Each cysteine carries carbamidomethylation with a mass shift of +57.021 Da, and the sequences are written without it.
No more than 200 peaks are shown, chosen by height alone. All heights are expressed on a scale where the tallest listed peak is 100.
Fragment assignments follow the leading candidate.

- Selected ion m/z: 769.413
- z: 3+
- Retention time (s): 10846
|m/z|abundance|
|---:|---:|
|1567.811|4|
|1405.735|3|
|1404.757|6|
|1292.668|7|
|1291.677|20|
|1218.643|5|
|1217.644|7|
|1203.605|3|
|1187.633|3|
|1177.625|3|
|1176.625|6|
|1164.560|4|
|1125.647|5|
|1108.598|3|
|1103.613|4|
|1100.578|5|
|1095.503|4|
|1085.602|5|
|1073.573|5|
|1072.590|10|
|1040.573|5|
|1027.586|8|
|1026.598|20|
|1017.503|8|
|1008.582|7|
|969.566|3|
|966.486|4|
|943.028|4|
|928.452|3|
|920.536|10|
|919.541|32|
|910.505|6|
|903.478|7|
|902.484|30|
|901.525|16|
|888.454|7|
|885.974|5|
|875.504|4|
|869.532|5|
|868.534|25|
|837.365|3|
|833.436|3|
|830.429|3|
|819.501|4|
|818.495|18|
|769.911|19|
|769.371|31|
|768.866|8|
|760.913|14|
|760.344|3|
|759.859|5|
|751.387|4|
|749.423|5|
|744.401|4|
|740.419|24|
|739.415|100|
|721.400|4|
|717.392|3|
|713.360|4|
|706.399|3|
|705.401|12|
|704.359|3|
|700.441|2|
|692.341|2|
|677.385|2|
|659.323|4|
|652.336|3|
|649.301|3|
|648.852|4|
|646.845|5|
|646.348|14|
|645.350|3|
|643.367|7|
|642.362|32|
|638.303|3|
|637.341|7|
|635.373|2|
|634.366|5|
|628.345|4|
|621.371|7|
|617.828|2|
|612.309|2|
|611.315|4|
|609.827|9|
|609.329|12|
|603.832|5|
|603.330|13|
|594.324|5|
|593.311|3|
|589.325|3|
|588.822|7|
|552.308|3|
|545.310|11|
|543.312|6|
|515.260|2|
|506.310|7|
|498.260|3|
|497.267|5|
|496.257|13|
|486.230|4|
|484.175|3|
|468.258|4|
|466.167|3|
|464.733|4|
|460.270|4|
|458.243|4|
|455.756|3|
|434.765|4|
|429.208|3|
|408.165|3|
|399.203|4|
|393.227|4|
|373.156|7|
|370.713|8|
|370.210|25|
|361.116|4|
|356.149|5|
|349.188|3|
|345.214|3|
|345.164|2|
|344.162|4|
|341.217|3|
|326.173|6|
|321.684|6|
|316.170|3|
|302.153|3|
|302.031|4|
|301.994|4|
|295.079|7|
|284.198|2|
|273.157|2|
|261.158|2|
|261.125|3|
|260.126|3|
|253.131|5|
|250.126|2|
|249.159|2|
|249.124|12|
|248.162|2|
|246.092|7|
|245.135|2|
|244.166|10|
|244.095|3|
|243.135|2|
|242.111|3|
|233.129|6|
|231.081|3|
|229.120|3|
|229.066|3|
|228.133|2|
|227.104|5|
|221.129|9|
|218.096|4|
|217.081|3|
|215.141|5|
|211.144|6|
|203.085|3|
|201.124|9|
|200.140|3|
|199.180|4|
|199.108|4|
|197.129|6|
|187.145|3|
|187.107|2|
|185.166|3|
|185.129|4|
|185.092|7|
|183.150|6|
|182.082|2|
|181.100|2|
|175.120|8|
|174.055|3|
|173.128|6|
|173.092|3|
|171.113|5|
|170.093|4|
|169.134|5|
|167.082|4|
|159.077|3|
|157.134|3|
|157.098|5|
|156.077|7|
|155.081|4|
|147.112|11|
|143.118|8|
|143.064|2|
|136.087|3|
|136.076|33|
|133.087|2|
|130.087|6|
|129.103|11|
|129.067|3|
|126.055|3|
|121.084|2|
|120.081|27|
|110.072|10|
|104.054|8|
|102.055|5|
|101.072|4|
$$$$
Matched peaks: {"147.11": "y1", "244.17": "y2", "545.31": "y5", "273.16": "y5++", "642.36": "y6", "321.68": "y6++", "739.42": "y7", "370.21": "y7++", "902.48": "y8", "1072.59": "y10", "1203.61": "y11", "185.13": "b2", "393.23": "b4", "506.31": "b5", "634.37": "b6", "705.40": "b7", "818.50": "b8", "919.54": "b9", "460.27": "b9++", "1103.61": "b11", "552.31": "b11++", "617.83": "b12++", "1291.68": "b13", "646.35": "b13++", "1404.76": "b14", "1567.81": "b15", "129.10": "y1-H2O", "130.09": "y1-NH3", "901.53": "b9-H2O", "1085.60": "b11-H2O", "543.31": "b11-H2O++", "1217.64": "b12-NH3", "609.33": "b12-NH3++", "637.34": "b13-H2O++", "157.13": "a2", "143.12": "internal-GL-CO", "155.08": "internal-PG", "157.10": "internal-PS-CO", "167.08": "internal-PS-H2O", "171.11": "internal-GL", "185.09": "internal-PS", "187.15": "internal-LT-CO", "197.13": "internal-LT-H2O", "199.11": "internal-TP", "215.14": "internal-LT", "233.13": "internal-YP-CO", "261.13": "internal-YP", "302.15": "internal-MGL", "349.19": "internal-PPPG", "373.16": "internal-PSMG", "399.20": "internal-PPGF", "496.26": "internal-PPPGF", "593.31": "internal-PPPGFP", "649.30": "internal-PSMGLY", "101.07": "imm(Q)", "104.05": "imm(M)", "110.07": "imm(H)", "120.08": "imm(F)", "136.08": "imm(Y)", "121.08": "imm(F) isotope", "370.71": "y7++ isotope", "609.83": "b12-NH3++ isotope", "635.37": "b6 isotope", "643.37": "y6 isotope", "646.85": "b13++ isotope", "706.40": "b7 isotope", "740.42": "y7 isotope", "819.50": "b8 isotope", "1218.64": "b12-NH3 isotope"}
Likeliest peptide: ALAHLQALTPSMGLYPPPGFPK
Assignment confidence: high
Modified residues: none | Matched intensity: 52% | Cleavages seen: 16 of 21 | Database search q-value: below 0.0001 | Residues the ladder does not order: A1-L2, A3-H4, P10-S11, P18-F20

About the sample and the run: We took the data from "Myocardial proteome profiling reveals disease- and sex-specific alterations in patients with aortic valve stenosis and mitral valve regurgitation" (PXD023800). Origin (species): Homo sapiens. Sample details: run type: pooled QC; method: Q Exactive HF-X, label-free data-dependent acquisition, unfractionated. Proteins were subjected to digestion with trypsin. Acquired with HCD fragmentation.